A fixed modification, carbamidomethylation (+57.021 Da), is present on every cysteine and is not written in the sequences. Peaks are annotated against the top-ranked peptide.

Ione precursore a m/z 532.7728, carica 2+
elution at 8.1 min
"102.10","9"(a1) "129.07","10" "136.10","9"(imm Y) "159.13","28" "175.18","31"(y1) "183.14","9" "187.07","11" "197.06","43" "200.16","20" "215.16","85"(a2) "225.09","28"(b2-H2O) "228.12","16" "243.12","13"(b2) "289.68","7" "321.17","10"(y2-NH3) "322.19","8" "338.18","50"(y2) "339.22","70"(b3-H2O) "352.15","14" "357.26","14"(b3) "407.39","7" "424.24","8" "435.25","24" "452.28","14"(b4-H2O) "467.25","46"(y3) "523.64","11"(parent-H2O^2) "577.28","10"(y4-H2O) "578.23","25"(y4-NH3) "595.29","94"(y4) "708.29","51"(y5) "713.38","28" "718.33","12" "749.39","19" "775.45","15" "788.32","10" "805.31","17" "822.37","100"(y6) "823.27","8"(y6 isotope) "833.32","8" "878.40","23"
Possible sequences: {"ELNLQEYR": "99%"}
Modifications: none | Theoretical neutral mass: 1063.5298 Da | Bonds covered: 6 of 7 | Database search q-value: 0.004 | Measured neutral mass: 1063.531 Da | Residues whose order the peaks leave open: E1-L2

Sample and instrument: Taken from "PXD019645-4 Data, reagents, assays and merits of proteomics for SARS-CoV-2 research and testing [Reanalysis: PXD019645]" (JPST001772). Spectral libraries for DIA and PRM assays of viral proteins were also generated. Proteolytic enzyme: trypsin. Data acquired on Orbitrap Fusion Lumos. MS2 resolution: low (0.5 m/z tolerance).